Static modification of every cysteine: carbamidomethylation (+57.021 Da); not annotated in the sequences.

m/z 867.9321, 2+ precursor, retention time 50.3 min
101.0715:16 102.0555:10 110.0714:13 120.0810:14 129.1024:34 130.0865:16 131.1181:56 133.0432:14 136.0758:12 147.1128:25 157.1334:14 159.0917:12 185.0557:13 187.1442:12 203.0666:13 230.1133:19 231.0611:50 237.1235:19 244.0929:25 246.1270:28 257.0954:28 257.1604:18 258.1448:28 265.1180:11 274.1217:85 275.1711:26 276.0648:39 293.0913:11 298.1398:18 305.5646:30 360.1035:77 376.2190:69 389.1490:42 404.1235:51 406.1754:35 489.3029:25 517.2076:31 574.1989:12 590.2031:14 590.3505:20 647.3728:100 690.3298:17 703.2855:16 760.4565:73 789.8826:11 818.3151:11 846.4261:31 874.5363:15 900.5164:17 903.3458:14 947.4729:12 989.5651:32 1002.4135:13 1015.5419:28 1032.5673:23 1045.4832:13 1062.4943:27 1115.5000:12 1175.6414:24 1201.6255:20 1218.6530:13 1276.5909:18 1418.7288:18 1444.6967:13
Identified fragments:
- 147.1128: y1
- 275.1711: y2
- 376.2190: y3
- 489.3029: y4
- 590.3505: y5
- 647.3728: y6
- 760.4565: y7
- 1032.5673: y9
- 1218.6530: y10
- 274.1217: b2
- 389.1490: b3
- 517.2076: b4
- 703.2855: b5
- 818.3151: b6
- 129.1024: y1-H2O
- 130.0865: y1-NH3
- 257.1604: y2-H2O
- 258.1448: y2-NH3
- 900.5164: y8-NH3
- 1015.5419: y9-NH3
- 1201.6255: y10-NH3
- 1444.6967: y12-NH3
- 246.1270: a2
- 230.1133: TQ internal
- 244.0929: DQ internal
- 276.0648: CD internal
- 404.1235: CDQ internal
- 590.2031: CDQW internal
- 101.0715: immonium Q
- 133.0432: immonium C(cam)
- 159.0917: immonium W
Candidates, best first:
1. ICDQWDR(cit)LGTLTQK (prob. 0.90)
Calculated mass: 1733.8407 Da
Mass error: +5.2 ppm
Source protein: Alpha-actinin-2 (Actn2, Q9JI91)
Protein positions: 486-499
Precursor neutral mass: 1733.850 Da
Stretches of unproven order: I1-C2

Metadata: The sample material stems from Mus musculus. Experimental condition: treatment: pulsed SILAC heavy lysine diet. Digestion of the proteins employed trypsin. The spectra were recorded with HCD fragmentation.